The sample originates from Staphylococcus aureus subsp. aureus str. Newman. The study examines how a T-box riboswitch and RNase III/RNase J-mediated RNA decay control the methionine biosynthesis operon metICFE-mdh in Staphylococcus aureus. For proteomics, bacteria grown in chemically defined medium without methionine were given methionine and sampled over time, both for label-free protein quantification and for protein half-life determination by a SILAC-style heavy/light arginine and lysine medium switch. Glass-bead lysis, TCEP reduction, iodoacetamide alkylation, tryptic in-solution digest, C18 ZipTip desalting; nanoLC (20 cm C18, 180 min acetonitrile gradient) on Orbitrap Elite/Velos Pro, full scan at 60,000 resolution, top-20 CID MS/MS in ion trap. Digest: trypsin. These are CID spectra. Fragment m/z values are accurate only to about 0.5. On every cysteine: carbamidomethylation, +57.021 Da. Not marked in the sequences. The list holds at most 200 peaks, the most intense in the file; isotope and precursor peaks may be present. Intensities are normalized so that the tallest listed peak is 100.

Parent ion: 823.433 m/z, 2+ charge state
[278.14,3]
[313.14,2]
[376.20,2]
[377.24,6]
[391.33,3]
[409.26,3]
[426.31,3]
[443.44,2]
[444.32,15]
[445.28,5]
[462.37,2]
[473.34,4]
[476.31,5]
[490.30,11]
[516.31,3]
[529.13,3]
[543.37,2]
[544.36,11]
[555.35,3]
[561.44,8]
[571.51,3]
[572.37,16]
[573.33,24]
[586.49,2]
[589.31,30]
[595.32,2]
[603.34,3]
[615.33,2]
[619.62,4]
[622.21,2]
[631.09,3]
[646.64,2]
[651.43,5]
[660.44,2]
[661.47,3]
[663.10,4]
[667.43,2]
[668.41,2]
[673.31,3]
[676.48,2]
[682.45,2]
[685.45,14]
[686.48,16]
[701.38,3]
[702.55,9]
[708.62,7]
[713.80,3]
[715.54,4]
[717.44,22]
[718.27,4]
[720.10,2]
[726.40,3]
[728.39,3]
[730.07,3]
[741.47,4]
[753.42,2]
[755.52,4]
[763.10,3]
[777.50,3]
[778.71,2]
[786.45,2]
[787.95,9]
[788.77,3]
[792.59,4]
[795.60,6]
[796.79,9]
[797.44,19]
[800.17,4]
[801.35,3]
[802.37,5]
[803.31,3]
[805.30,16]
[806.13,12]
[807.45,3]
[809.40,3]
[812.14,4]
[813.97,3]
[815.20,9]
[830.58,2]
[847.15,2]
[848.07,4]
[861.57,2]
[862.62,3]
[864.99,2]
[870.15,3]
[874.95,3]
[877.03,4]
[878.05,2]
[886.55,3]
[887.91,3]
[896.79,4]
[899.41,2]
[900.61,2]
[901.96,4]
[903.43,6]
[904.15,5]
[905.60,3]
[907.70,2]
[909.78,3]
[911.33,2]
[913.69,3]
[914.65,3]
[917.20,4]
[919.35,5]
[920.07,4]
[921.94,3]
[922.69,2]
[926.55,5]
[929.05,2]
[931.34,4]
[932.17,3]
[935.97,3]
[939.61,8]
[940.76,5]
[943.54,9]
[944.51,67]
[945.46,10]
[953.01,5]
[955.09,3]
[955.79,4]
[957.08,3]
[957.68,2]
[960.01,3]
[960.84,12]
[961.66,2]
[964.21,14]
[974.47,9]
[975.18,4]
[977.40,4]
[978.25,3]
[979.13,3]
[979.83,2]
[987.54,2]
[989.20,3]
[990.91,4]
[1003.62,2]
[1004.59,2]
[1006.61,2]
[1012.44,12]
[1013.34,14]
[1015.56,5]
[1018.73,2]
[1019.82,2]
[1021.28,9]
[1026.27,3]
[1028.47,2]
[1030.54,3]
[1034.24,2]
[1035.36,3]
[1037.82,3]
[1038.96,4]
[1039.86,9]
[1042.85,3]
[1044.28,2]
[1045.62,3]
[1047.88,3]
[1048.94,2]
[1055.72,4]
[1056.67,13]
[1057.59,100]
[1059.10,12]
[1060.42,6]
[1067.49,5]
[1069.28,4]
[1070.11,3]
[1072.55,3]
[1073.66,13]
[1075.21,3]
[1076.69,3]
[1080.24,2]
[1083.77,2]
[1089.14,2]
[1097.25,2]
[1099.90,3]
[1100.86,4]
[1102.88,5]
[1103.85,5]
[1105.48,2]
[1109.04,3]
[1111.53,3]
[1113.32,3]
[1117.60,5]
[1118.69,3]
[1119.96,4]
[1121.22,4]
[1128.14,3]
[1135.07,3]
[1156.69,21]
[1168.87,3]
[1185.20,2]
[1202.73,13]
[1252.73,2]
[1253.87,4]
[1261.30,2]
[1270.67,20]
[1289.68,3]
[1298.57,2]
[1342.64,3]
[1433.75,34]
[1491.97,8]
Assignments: 444.32 [y4], 573.33 [y5 +E], 686.48 [y6 +I], 944.51 [y8 +EE], 1057.59 [y9 +I], 1156.69 [y10 +V], 1270.67 [y11 +N], 1433.75 [y12 +Y], 717.44 [y12^2+], 490.30 [b4], 589.31 [b5 +V], 702.55 [b6 +I], 1073.66 [b9 +EEI], 1202.73 [b10 +E], 1289.68 [b11 +S], 426.31 [y4-18], 555.35 [y5-18], 668.41 [y6-18], 797.44 [y7-18], 1252.73 [y11-18], 473.34 [b4-17], 572.37 [b5-17], 685.45 [b6-17], 943.54 [b8-17], 1056.67 [b9-17], 462.37 [a4], 561.44 [a5], 445.28 [y4 isotope], 945.46 [y8 isotope]
Candidate sequences:
1. VIYNVIEEIESAMK[+8.0142]	high
Molecular formula: C67[13C]6H120N14[15N]2O24S | Theoretical neutral mass: 1644.8524 Da | Matched intensity: 43% | Cleavages seen: 9 of 13 | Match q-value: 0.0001 | Protein match: Translation initiation factor IF-2 (infB, A6QGG8) | Location: 588-601 | Observed mass: 1644.851 Da | Order not fixed by the main ion series: V1-I2, A12-K14